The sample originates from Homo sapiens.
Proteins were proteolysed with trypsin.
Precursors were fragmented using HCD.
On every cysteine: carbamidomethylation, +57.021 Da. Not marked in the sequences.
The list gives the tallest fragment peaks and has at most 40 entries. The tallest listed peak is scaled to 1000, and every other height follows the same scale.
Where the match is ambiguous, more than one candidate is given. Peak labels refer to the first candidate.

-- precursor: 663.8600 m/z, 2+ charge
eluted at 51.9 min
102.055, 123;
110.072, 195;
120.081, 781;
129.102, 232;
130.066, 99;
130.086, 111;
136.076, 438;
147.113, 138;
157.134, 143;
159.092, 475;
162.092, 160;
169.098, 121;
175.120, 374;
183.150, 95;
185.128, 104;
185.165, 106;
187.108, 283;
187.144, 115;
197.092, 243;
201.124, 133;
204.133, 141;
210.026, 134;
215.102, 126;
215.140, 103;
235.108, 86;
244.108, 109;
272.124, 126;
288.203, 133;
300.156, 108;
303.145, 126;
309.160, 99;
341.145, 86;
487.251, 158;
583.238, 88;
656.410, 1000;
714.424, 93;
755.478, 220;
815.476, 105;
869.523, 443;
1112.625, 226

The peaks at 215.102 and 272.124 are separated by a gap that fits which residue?
Here the gap is 57.022, a match for glycine (G) with its residue mass of 57.021.

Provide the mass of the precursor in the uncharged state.
1325.705 Da; that is (m/z − 1.00728) times 2.

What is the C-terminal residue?
Arginine, i.e. R.

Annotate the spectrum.
y1+ +R 175.120; y2+ +L 288.203; y6+ 656.410; y7+ +V 755.478; y8+ +N 869.523; y10+ +GW 1112.625; b2+ +(ac)-TA 215.102; b3+ +G 272.124; b2-H2O+ 197.092; a2+ 187.108; int(TL-CO) 187.144; int(TL) 215.140; int(GW) 244.108; W immonium 159.092

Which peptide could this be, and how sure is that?
(ac)-TAGWNVPIGTLR
Reliability: 0.99

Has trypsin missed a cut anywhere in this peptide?
The peptide contains none.

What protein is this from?
Lactotransferrin (LTF, P02788), residues 141 to 152.

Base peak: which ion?
The peak at m/z 656.410 is the ion y6+, which here means the last 6 residues (PIGTLR), charge 1+.